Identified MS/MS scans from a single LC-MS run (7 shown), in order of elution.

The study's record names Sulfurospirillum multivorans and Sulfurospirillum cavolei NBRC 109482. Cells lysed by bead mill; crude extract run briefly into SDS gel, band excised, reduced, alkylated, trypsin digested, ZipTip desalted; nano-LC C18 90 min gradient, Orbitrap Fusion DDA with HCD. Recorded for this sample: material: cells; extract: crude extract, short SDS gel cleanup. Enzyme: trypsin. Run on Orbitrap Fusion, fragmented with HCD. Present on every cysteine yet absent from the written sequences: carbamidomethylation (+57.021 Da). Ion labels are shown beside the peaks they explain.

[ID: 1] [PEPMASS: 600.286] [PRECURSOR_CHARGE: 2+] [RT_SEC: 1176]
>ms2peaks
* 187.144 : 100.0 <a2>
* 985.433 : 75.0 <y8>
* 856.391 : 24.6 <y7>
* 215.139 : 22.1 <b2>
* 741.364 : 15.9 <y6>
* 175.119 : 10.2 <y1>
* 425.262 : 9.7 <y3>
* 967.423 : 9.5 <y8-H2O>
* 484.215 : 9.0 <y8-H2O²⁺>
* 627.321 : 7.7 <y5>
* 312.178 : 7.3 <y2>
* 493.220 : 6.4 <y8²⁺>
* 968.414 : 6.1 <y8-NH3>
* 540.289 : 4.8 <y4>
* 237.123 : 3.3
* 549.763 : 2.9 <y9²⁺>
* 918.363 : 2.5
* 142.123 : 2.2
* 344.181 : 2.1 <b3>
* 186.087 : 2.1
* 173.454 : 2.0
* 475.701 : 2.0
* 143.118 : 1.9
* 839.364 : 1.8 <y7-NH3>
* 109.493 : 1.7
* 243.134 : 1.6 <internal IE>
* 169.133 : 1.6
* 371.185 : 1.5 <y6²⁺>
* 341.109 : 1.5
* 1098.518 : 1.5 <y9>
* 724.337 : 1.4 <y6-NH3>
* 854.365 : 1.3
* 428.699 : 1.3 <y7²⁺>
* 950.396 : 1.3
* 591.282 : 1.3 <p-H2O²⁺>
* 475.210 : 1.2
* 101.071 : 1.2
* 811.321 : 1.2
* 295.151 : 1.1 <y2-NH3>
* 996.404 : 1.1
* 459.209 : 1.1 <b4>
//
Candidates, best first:
1. TIEDNSDIHR (prob. 0.99)
Modifications: none
Theoretical neutral mass: 1198.5578 Da
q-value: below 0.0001
Species: Sulfurospirillum multivorans
Observed mass: 1198.557 Da

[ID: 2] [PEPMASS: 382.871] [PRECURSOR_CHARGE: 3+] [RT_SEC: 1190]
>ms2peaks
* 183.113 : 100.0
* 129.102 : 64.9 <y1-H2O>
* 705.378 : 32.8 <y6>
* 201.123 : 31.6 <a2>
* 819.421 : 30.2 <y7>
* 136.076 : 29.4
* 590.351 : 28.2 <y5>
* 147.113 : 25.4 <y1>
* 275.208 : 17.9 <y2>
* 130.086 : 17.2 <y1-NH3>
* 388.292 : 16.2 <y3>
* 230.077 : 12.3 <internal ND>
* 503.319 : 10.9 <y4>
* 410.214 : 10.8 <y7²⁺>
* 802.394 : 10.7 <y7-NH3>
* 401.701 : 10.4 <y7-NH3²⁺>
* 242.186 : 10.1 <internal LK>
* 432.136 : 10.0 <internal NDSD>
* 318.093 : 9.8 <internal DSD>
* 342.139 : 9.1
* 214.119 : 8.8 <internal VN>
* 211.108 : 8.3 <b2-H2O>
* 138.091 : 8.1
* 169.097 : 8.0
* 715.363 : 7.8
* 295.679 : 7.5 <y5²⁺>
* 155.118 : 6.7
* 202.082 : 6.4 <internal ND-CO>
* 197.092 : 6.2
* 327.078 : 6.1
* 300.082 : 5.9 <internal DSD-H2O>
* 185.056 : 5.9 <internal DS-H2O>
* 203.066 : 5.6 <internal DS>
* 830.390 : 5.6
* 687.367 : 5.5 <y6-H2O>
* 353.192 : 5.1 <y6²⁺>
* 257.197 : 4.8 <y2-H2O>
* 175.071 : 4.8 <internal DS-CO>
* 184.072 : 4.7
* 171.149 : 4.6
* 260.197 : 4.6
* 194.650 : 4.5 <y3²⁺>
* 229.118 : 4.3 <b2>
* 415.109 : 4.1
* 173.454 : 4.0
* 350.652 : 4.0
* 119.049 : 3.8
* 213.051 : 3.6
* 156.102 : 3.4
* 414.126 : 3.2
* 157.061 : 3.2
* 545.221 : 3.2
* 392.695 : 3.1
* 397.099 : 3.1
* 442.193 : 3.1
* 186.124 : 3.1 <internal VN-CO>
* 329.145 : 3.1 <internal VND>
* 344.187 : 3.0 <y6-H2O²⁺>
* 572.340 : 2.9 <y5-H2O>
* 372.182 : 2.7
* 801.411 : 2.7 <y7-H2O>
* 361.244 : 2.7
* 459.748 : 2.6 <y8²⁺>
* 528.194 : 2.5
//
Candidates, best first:
1. EVVNDSDLKK (prob. 0.99)
Modifications: none
Theoretical neutral mass: 1145.5928 Da
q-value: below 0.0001
Species: Sulfurospirillum multivorans
Observed mass: 1145.591 Da

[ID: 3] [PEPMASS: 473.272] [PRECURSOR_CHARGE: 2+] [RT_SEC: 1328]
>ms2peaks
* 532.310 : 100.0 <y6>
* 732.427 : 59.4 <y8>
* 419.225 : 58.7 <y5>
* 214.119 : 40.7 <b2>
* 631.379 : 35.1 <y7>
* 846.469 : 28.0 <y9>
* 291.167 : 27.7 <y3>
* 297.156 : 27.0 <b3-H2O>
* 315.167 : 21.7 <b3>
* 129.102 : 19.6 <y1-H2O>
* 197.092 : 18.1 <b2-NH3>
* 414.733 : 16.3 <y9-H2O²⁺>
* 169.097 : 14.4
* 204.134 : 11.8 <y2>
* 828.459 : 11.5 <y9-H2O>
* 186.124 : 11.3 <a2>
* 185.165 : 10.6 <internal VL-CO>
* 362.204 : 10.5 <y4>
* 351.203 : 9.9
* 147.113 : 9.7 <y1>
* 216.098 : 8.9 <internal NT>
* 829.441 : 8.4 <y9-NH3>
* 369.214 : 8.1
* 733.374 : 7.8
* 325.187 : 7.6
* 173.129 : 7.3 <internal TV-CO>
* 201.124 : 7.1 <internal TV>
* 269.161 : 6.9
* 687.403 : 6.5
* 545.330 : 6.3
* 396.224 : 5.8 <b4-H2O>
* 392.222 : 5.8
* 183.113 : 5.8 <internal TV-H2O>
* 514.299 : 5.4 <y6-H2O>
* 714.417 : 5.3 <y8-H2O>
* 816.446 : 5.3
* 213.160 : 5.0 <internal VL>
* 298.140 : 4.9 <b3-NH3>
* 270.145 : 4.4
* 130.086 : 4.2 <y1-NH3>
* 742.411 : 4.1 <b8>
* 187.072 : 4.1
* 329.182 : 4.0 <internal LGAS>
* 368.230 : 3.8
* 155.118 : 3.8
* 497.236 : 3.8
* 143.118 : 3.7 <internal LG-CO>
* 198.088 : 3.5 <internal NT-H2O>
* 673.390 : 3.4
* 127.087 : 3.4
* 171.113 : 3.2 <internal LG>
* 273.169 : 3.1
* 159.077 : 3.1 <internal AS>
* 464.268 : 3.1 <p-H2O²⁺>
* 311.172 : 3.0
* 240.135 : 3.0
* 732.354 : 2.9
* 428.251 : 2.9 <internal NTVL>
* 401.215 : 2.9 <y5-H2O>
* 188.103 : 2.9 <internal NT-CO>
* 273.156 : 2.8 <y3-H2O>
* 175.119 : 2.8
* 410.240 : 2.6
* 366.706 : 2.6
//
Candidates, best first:
1. VNTVLGASGK (prob. 0.99)
Modifications: none
Theoretical neutral mass: 944.5291 Da
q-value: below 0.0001
Species: Sulfurospirillum multivorans
Observed mass: 944.529 Da

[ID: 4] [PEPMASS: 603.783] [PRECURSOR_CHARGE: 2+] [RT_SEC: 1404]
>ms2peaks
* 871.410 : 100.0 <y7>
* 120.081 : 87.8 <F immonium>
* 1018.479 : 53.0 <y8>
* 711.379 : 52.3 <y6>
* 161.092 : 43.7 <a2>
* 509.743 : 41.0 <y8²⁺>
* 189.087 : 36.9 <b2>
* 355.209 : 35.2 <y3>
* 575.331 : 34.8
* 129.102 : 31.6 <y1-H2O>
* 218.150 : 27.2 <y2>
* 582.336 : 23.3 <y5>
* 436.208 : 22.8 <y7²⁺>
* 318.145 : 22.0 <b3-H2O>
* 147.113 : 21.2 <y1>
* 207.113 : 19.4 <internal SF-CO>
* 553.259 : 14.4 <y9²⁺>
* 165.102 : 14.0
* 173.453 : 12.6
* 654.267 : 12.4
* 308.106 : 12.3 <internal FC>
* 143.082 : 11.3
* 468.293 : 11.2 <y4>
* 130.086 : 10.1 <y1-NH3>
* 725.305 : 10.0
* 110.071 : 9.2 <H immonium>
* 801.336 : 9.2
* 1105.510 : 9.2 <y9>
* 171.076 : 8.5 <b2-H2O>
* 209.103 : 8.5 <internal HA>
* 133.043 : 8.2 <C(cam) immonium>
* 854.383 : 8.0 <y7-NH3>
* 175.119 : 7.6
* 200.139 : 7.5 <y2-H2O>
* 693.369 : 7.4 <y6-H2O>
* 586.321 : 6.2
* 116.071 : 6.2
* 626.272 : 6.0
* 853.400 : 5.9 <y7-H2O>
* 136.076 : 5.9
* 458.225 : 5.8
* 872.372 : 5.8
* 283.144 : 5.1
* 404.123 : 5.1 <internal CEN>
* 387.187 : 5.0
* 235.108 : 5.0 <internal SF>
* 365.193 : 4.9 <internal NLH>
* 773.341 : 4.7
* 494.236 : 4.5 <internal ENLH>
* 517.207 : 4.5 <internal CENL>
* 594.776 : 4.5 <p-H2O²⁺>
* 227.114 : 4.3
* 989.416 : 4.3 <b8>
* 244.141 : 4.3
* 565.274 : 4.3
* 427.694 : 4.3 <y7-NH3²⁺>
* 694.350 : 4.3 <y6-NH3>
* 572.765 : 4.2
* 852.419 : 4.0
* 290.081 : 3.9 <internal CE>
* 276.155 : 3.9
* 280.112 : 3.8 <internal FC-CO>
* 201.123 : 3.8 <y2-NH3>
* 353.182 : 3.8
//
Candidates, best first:
1. TSFCENLHAK (prob. 0.99)
Modifications: only the fixed ones
Theoretical neutral mass: 1205.5499 Da
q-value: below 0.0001
Species: Sulfurospirillum multivorans
Observed mass: 1205.551 Da

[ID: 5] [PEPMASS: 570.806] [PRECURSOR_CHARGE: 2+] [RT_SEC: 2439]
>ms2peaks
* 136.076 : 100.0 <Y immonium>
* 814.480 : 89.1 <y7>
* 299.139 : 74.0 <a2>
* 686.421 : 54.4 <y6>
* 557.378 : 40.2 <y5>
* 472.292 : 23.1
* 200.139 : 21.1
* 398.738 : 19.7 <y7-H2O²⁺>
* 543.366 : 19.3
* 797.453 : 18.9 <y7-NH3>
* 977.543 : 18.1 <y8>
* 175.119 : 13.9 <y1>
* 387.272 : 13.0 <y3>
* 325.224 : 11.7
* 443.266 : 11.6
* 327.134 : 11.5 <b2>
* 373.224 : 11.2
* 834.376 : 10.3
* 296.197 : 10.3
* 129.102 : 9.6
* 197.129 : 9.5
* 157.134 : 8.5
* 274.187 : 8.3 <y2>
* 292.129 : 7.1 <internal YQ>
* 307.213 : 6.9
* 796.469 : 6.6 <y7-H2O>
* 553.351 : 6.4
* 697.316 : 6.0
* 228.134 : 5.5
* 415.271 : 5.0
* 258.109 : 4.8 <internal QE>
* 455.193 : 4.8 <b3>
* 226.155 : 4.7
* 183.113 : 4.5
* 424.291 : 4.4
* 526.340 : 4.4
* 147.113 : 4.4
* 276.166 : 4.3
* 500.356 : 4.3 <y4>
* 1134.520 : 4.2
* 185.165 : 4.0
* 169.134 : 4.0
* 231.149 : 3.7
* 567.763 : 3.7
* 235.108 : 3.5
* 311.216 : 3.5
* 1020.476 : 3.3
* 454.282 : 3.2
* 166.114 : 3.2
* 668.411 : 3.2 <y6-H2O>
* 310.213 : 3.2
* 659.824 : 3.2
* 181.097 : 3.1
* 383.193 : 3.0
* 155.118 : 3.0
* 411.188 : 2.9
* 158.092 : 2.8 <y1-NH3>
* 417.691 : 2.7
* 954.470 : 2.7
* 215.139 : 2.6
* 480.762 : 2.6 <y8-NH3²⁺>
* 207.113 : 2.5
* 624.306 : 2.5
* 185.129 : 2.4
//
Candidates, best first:
1. YYQEGLIVR (prob. 0.99)
Modifications: none
Theoretical neutral mass: 1139.5975 Da
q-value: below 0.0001
Species: Sulfurospirillum multivorans
Observed mass: 1139.597 Da
Likely also present: NLYAINSVHYEETR, 3+, precursor 570.28. Ions: b2 228.134, y2 276.166, y5 697.316, y6 834.376, y8 1020.476, y9 1134.520

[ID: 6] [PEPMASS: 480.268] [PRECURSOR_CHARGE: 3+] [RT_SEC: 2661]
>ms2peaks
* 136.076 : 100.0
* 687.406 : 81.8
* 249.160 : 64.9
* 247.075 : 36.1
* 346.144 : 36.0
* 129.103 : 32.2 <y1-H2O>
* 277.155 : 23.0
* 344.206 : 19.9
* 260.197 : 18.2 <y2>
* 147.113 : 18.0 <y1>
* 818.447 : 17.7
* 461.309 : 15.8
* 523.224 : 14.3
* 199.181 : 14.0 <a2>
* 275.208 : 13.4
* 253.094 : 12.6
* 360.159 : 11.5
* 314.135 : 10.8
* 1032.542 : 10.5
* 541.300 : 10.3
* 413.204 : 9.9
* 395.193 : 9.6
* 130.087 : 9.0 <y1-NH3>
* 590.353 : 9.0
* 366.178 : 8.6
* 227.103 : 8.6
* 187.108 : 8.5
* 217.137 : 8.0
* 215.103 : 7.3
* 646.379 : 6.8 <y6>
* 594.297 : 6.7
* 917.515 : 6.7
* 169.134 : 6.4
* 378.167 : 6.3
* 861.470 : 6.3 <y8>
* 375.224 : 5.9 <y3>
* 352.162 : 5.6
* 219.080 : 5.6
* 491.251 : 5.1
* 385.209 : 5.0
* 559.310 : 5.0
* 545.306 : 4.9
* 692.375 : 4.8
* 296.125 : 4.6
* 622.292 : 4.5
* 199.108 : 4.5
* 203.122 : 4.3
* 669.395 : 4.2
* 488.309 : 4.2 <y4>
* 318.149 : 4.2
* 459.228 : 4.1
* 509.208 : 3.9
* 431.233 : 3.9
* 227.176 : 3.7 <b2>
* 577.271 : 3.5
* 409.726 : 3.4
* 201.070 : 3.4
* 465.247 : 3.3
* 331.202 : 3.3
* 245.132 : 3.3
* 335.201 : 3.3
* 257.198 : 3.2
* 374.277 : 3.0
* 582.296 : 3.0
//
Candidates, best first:
1. LLDHVSQGTIDLK (prob. 0.90)
Modifications: none
Theoretical neutral mass: 1437.7827 Da
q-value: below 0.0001
Species: Sulfurospirillum multivorans
Observed mass: 1437.782 Da
Likely also present: YLMDVMPESVKK, 3+, precursor 480.58. Ions: y2 275.208, b2 277.155, y3 374.277, y4 461.309, b4 523.224, y5 590.353, b5 622.292, y6 687.406, y7 818.447, y8 917.515, y9 1032.542

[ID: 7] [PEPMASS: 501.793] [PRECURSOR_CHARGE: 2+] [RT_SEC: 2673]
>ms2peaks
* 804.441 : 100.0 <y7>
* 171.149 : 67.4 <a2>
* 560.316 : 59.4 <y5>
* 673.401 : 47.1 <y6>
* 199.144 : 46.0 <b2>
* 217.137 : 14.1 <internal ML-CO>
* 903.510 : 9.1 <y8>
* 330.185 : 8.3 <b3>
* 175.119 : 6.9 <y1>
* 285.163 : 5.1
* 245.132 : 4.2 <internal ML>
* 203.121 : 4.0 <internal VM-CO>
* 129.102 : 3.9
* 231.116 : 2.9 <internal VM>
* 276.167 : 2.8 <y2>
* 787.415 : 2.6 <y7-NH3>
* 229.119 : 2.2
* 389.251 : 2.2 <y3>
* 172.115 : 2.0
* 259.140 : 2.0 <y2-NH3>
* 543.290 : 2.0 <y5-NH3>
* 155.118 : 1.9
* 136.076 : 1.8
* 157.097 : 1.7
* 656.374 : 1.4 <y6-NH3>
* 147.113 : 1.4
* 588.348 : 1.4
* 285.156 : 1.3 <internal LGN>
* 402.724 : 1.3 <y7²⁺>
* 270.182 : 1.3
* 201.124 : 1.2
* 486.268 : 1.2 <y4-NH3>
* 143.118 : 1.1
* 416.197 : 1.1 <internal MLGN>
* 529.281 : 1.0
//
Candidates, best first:
1. VVMLGNLTR (prob. 0.99)
Modifications: none
Theoretical neutral mass: 1001.5692 Da
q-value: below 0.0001
Species: Sulfurospirillum multivorans
Observed mass: 1001.571 Da